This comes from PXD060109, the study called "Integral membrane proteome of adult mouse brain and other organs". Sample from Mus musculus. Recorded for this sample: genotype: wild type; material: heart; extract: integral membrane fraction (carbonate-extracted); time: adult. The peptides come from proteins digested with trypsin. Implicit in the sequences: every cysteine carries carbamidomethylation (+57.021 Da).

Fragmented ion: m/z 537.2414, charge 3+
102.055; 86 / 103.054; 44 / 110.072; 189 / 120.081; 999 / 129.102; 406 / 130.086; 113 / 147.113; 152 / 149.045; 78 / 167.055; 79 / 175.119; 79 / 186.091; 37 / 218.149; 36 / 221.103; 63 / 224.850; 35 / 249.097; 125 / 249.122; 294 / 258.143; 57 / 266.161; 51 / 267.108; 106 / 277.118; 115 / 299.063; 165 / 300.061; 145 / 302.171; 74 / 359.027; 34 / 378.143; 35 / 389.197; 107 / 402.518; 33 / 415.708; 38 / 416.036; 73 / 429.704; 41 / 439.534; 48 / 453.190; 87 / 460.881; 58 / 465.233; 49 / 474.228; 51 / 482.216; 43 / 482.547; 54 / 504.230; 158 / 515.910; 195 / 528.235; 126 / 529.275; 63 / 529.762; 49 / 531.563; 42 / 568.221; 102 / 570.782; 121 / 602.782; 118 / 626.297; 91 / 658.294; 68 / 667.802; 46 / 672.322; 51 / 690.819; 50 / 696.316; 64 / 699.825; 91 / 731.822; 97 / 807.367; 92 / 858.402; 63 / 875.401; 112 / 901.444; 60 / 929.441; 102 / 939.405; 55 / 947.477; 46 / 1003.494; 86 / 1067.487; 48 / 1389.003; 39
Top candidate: FEEHKNEKDM[Oxidation]MR
Confidence: low
Lower-ranked matches: FEEHKNEKDMM[Oxidation]R - low
Positional isomers that this scan does not fully resolve.
Source protein: NADH dehydrogenase [ubiquinone] 1 beta subcomplex subunit 9 (Ndufb9, Q9CQJ8)
Location: 48-59
Species: Mus musculus
Ions assigned, taking the likeliest candidate:
- y1+, 175.119
- y3+, 453.190
- y4+, 568.221
- y5+, 696.316
- y7+, 939.405
- y8+, 1067.487
- y9++, 602.782
- y11++, 731.822
- b2+, 277.118
- y3-CH4SO+, 389.197
- y7-CH4SO+, 875.401
- y8-CH4SO+, 1003.494
- y9-CH4SO++, 570.782
- y10-H2O++, 658.294
- y11-CH4SO++, 699.825
- a2+, 249.122
- precursor-CH4SO+++, 515.910
- precursor-NH3+++, 531.563
- Imm-E, 102.055
- Imm-H, 110.072
- Imm-F, 120.081